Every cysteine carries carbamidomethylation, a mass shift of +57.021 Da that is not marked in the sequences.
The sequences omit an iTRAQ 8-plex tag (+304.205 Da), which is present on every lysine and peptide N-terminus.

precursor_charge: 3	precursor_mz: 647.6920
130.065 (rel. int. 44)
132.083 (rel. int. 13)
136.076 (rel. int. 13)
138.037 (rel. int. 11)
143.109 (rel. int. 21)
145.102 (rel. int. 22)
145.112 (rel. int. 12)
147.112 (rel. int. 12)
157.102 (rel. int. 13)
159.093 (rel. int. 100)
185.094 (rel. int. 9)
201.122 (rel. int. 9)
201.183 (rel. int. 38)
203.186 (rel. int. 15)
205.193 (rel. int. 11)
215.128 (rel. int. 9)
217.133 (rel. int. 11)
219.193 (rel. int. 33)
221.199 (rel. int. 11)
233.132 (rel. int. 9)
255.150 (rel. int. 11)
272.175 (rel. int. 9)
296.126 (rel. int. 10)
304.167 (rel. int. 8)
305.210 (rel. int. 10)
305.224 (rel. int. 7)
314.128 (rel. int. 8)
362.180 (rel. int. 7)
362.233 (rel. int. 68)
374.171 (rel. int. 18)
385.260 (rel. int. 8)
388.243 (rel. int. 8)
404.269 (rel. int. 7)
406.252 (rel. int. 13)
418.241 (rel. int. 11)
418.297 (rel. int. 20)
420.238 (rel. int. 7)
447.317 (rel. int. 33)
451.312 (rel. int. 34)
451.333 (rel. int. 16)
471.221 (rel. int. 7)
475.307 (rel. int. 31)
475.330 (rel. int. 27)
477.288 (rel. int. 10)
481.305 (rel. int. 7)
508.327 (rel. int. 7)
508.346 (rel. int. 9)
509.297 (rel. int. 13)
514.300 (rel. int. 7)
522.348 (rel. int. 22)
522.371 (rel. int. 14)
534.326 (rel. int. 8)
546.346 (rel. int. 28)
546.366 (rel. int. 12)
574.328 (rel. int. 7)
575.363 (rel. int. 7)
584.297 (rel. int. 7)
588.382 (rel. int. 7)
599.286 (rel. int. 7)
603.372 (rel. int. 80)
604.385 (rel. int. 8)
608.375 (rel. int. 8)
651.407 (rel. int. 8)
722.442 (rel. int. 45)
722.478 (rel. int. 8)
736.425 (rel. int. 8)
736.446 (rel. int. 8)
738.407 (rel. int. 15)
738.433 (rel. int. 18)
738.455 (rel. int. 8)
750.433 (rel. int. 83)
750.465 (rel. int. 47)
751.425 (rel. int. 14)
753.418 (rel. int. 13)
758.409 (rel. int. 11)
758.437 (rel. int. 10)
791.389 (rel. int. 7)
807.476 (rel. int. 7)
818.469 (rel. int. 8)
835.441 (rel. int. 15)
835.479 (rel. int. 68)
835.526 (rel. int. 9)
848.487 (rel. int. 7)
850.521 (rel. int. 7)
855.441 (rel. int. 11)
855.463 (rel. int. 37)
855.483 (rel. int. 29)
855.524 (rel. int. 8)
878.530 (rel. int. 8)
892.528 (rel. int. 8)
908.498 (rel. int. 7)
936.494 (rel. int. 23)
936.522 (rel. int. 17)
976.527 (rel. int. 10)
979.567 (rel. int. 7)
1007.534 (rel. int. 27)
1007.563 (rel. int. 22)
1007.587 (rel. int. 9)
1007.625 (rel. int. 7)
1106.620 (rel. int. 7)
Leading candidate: GLAGFWAVPSEAK
Chance of being right: 0.99
Share of listed intensity explained: 40%
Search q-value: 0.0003
Precursor neutral mass: 1940.054 Da
Identified fragments: 159.093: immonium W, 750.433: b5, 603.372: b4, 362.233: b1, 835.479: y5, 722.442: a5, 451.312: y1, 447.317: a2, 475.307: b2, 546.346: b3, 522.348: y2, 1007.563: b7, 738.433: y4, 936.522: b6, 418.241: y5^2+, 305.210: intact tag, 651.407: y3, 818.469: y5-17, 1106.620: b8

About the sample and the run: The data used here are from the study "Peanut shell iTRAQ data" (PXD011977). In terms of species, the sample is from Arachis hypogaea. Conditions of this sample: run type: fraction series; material: shell; extract: high-pH reversed-phase peptide fraction; itraq channels: mixed treatment conditions. Proteins were cut into peptides with trypsin. The instrument was TripleTOF 5600.